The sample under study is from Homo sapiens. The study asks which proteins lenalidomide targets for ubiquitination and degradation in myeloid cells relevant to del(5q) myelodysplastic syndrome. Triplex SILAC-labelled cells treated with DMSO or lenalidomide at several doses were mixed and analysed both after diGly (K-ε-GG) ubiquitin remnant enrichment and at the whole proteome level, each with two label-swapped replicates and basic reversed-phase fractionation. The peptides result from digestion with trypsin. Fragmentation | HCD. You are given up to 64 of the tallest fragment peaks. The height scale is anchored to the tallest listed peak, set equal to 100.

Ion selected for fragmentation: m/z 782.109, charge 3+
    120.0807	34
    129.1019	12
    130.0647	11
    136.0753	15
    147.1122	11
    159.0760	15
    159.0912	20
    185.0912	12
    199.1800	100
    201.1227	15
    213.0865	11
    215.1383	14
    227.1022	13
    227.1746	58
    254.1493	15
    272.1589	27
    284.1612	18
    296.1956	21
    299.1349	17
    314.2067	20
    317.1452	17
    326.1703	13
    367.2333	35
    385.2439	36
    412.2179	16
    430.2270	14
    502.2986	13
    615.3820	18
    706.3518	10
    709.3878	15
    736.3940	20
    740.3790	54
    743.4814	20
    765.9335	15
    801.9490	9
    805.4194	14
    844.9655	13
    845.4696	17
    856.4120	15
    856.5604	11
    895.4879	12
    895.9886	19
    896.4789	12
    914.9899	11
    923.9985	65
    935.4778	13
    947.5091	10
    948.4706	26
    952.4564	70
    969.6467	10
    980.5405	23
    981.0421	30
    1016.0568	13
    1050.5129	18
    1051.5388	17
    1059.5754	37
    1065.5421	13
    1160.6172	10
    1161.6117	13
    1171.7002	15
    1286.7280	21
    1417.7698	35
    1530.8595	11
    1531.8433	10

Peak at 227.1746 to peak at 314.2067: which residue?
The match is serine (S): gap 87.0321, residue mass 87.0320.

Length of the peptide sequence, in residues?
22 residues in total.

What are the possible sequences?
1. LLSAIGTSAIMDSDLLKLNQLK	confident

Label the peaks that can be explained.
a2 at 199.1800; y17^2+ at 923.9985; b2 at 227.1746; y20^2+ at 1059.5754; b4 at 385.2439; b4-18 at 367.2333; y12 at 1417.7698; y18^2+ M+1 at 981.0421; internal-LSA at 272.1589; y18^2+ at 980.5405; b3-18 at 296.1956; y11 at 1286.7280; b3 at 314.2067; y6 at 743.4814; y16^2+ M+1 at 895.9886; y5 at 615.3820; y15^2+ M+1 at 845.4696; internal-GTSA at 317.1452; y12^2+ at 709.3878; y10 at 1171.7002; internal-SA at 159.0760; y13^2+ at 765.9335; internal-LS at 201.1227; internal-LSA-18 at 254.1493; y4 at 502.2986; y15^2+ at 844.9655; y19^2+ at 1016.0568; y1-18 at 129.1019; y16^2+ at 895.4879; y17-18^2+ at 914.9899; y1 at 147.1122; y13 at 1530.8595; y7 at 856.5604; y8 at 969.6467

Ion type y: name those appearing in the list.
y1, y4, y5, y6, y7, y8, y10, y11, y12, y13, y15, y16, y17, y18, y19 and y20.